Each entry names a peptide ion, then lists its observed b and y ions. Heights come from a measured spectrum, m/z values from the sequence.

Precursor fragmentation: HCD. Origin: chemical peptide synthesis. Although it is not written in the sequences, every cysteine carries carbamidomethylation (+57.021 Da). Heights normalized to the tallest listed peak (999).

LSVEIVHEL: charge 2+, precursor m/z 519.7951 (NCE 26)
132.102	64 (y1)
201.123	640 (b2)
300.192	26 (b3)
398.203	402 (y3)
419.737	302 (y7^2+)
429.234	140 (b4)
454.248	49 (b8^2+)
463.253	31 (y8^2+)
497.272	329 (y4)
542.318	49 (b5)
610.356	484 (y5)
739.398	999 (y6)
778.446	25 (b7)
838.467	934 (y7)
907.488	161 (b8)
925.499	874 (y8)

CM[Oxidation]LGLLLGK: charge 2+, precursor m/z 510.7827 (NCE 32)
147.113	346 (y1)
204.134	999 (y2)
308.073	604 (b2)
317.218	550 (y3)
421.157	150 (b3)
430.302	168 (y4)
478.179	130 (b4)
543.386	94 (y5)
591.263	156 (b5)
600.408	810 (y6)
704.347	129 (b6)
713.492	806 (y7)
860.527	120 (y8)

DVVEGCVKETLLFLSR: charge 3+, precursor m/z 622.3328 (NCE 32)
175.119	125 (y1)
215.103	545 (b2)
262.151	75 (y2)
314.171	111 (b3)
375.235	136 (y3)
522.303	386 (y4)
553.832	61 (y9^2+)
635.388	321 (y5)
683.382	70 (y11^2+)
711.892	384 (y12^2+)
748.472	104 (y6)
776.414	492 (y13^2+)
825.948	999 (y14^2+)
849.519	150 (y7)
978.562	240 (y8)
1106.657	181 (y9)
1117.519	43 (b10)
1205.725	43 (y10)

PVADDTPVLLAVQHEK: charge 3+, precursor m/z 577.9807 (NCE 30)
147.113	157 (y1)
197.128	417 (b2)
207.111	23 (y3^2+)
268.166	122 (b3)
276.155	53 (y2)
320.674	34 (y5^2+)
356.193	117 (y6^2+)
383.193	113 (b4)
412.735	185 (y7^2+)
413.214	278 (y3)
469.277	124 (y8^2+)
498.219	129 (b5)
541.273	214 (y4)
567.338	307 (y10^2+)
599.267	537 (b6)
617.861	84 (y11^2+)
640.341	483 (y5)
675.375	48 (y12^2+)
696.320	69 (b7)
711.378	999 (y6)
732.888	60 (y13^2+)
768.407	401 (y14^2+)
795.388	552 (b8)
817.941	102 (y15^2+)
824.462	761 (y7)
908.472	328 (b9)
937.547	470 (y8)
1036.615	50 (y9)
1133.668	197 (y10)

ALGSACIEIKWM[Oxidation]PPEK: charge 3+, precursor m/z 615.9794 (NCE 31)
147.113	49 (y1)
185.128	290 (b2)
242.150	43 (b3)
276.155	8 (y2)
309.152	8 (y5^2+)
329.182	13 (b4)
373.208	60 (y3)
466.239	18 (y7^2+)
470.261	476 (y4)
522.781	20 (y8^2+)
587.302	34 (y9^2+)
617.296	96 (y5)
643.844	58 (y10^2+)
673.334	32 (b7)
723.860	125 (y11^2+)
759.378	113 (y12^2+)
785.891	12 (b14^2+)
802.376	41 (b8)
802.894	137 (y13^2+)
803.376	294 (y6)
831.405	999 (y14^2+)
887.947	34 (y15^2+)
915.460	8 (b9)
931.471	156 (y7)
1044.555	118 (y8)
1173.597	124 (y9)
1286.681	52 (y10)

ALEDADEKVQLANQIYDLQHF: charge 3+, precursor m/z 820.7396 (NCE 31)
185.128	604 (b2)
303.145	696 (y2)
314.171	121 (b3)
429.198	53 (b4)
431.204	45 (y3)
500.235	35 (b5)
544.288	317 (y4)
550.267	68 (b10^2+)
606.809	159 (b11^2+)
642.328	39 (b12^2+)
659.315	226 (y5)
744.305	41 (b7)
763.378	237 (b14^2+)
822.378	999 (y6)
923.478	55 (y15^2+)
935.462	438 (y7)
971.468	135 (b9)
1063.521	53 (y8)
1074.024	126 (y18^2+)
1099.527	269 (b10)
1138.545	146 (y19^2+)
1177.564	270 (y9)
1212.611	150 (b11)
1248.601	97 (y10)
1283.648	114 (b12)
1361.685	52 (y11)

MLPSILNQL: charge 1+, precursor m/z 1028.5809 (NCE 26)
429.217	69 (b4)
487.287	123 (y4)
542.301	140 (b5)
655.385	142 (b6)
769.428	99 (b7)
784.456	999 (y7)
897.486	187 (b8)

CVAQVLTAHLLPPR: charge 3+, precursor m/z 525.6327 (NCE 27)
175.119	24 (y1)
260.106	254 (b2)
272.172	33 (y2)
331.143	72 (b3)
366.729	79 (y6^2+)
369.224	303 (y3)
402.248	26 (y7^2+)
452.772	79 (y8^2+)
459.202	14 (b4)
482.309	737 (y4)
490.753	53 (b9^2+)
509.314	121 (y9^2+)
547.295	15 (b10^2+)
558.270	13 (b5)
558.848	194 (y10^2+)
595.393	235 (y5)
622.877	121 (y11^2+)
658.396	999 (y12^2+)
707.930	53 (y13^2+)
732.452	80 (y6)
803.489	50 (y7)
904.536	104 (y8)
1017.620	66 (y9)
1116.689	33 (y10)

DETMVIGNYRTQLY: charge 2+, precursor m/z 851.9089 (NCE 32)
182.081	82 (y1)
245.077	380 (b2)
295.165	83 (y2)
346.124	836 (b3)
477.165	312 (b4)
576.233	232 (b5)
680.373	104 (y5)
689.317	21 (b6)
843.436	134 (y6)
957.479	148 (y7)
1014.500	999 (y8)
1127.584	856 (y9)
1179.546	25 (b10)
1226.653	301 (y10)
1357.693	57 (y11)
1408.653	18 (b12)

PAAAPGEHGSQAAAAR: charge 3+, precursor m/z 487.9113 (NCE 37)
169.097	711 (b2)
175.119	542 (y1)
240.134	524 (b3)
311.171	141 (b4)
434.723	419 (y9^2+)
527.755	233 (y11^2+)
576.281	999 (y12^2+)
611.800	258 (y13^2+)
731.379	664 (y8)
868.438	244 (y9)

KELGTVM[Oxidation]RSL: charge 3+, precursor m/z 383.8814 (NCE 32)
132.102	316 (y1)
219.134	214 (y2)
258.145	87 (b2)
371.229	123 (b3)
375.235	357 (y3)
428.250	179 (b4)
522.270	999 (y4)
529.298	250 (b5)
621.339	130 (y5)
775.402	94 (b7)

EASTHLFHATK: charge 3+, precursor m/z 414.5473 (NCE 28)
147.113	264 (y1)
201.087	45 (b2)
228.632	228 (y4^2+)
248.160	215 (y2)
302.166	142 (y5^2+)
319.198	398 (y3)
358.708	274 (y6^2+)
427.238	943 (y7^2+)
456.257	281 (y4)
477.761	396 (y8^2+)
521.277	999 (y9^2+)
548.265	313 (b10^2+)
556.796	283 (y10^2+)
603.325	246 (y5)
716.409	245 (y6)
853.468	35 (y7)